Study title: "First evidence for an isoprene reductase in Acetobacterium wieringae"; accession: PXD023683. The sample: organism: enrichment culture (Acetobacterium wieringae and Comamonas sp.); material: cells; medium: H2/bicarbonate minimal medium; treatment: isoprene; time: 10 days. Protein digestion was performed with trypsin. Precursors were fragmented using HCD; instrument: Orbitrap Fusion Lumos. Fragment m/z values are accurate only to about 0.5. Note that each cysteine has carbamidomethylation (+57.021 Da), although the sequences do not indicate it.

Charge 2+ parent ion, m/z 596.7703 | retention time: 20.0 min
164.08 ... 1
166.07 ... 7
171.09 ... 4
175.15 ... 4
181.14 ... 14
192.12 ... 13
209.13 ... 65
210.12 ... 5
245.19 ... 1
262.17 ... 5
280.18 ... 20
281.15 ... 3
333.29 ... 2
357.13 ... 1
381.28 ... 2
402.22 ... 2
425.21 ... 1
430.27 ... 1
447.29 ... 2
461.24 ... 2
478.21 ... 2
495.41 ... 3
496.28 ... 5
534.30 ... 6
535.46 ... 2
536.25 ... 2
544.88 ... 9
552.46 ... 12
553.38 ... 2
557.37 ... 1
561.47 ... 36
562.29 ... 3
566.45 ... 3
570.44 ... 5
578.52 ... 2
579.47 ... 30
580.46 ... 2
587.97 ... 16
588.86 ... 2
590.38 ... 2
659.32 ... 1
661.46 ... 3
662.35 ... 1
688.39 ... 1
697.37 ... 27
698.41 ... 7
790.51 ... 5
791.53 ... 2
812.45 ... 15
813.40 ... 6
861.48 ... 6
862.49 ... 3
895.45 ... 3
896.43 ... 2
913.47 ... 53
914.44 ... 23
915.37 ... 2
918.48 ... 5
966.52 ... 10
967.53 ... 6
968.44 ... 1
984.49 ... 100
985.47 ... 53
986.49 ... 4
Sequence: AHATDYSNASR
Match probability: 99%
Chemical formula: C48H73N17O19
Error: -0.7 ppm
Explained intensity: 74%
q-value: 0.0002
Precursor neutral mass: 1191.526 Da
Residues whose order the peaks leave open: A9-S10
Peak identities: 175.15 is y(1), 181.14 is a(2), 192.12 is b(2)-NH3, 209.13 is b(2), 280.18 is b(3), 333.29 is y(3), 381.28 is b(4), 447.29 is y(4), 496.28 is b(5), 534.30 is y(5), 535.46 is y(5) iso1, 552.46 is y(10)-H2O^2, 561.47 is y(10)^2, 587.97 is precursor-H2O^2, 659.32 is b(6), 697.37 is y(6), 698.41 is y(6) iso1, 812.45 is y(7), 813.40 is y(7) iso1, 895.45 is y(8)-H2O, 913.47 is y(8), 966.52 is y(9)-H2O, 984.49 is y(9), 985.47 is y(9) iso1